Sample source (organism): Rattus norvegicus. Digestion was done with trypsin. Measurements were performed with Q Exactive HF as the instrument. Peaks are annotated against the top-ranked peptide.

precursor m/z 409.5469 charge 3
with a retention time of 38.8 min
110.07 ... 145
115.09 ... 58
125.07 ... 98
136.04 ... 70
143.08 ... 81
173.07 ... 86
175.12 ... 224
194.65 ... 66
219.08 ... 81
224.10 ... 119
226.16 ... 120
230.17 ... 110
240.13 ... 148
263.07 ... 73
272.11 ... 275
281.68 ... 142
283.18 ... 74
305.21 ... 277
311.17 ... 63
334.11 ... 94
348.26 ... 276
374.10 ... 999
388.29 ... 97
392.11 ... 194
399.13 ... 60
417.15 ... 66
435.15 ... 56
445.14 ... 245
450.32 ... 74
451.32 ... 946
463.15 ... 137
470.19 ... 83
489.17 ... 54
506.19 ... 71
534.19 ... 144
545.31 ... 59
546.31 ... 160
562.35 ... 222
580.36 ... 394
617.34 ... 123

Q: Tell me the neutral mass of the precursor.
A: A neutral mass of 1225.619 Da follows from (m/z − 1.00728) × 3.

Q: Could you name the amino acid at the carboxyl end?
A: Lysine [K].

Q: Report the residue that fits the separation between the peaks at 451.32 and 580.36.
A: The separation is 129.04, consistent with glutamate (E) at residue mass 129.04.

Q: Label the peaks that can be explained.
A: AA-CO internal = 115.09, AA internal = 143.08, M[Oxidation]A internal = 219.08, y1^2+ = 226.16, DM[Oxidation] internal = 263.07, y2-H2O^2+ = 281.68, intact tag = 305.21, DM[Oxidation]A internal = 334.11, b3-H2O = 374.10, b3 = 392.11, a4 = 435.15, b4-H2O = 445.14, y1 = 451.32, b4 = 463.15, b5-CH4SO = 470.19, a5 = 506.19, b5 = 534.19, y2-H2O = 562.35, y2 = 580.36

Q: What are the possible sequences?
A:
1) EDM[Oxidation]AALEK[TMTpro]: 99%

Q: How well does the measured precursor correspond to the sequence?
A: The m/z calculates to 409.5468, so the error is +0.3 ppm.

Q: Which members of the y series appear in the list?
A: y1 and y2.

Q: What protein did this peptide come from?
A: Tubulin alpha-1A chain (Tuba1a, P68370), residues 423 to 430 (not unique: other genes encoding it, 4).